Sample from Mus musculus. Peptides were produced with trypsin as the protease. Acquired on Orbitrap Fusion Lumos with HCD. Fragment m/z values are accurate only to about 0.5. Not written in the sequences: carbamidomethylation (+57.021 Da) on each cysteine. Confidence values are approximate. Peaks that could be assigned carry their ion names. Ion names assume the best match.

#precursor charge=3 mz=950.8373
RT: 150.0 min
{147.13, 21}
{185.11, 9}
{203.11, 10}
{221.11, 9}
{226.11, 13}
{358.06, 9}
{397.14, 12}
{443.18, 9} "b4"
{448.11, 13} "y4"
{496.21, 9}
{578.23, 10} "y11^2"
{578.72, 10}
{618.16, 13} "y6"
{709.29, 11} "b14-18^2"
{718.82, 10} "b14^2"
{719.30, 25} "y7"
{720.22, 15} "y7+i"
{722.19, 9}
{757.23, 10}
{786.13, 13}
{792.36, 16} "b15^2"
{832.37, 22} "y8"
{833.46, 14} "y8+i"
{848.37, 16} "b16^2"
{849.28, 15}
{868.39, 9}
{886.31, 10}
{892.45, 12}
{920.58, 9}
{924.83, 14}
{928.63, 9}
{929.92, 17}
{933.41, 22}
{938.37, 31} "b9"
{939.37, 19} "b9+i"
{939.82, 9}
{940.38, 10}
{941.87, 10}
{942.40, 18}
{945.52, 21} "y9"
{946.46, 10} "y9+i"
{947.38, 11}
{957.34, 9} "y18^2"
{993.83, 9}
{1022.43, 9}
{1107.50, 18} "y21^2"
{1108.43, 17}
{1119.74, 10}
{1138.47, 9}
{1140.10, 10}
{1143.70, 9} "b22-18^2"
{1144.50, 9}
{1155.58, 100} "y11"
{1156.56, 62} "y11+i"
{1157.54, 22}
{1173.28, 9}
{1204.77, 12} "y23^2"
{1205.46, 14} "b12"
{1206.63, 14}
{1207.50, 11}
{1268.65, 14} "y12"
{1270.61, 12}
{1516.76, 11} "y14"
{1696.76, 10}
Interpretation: CGPKPPPGFPGLETM(+15.99)LPLLLTAVSEGR (high)
Modifications: oxidation on M15; Molecular formula: C128H208N32O37S2; Calculated mass: 2849.4820 Da; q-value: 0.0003; Organism: Mus musculus; Measured neutral mass: 2849.490 Da; Order not fixed by the main ion series: C1-K4, P7-F9, P10-L12, P17-L18, A22-V23, S24-R27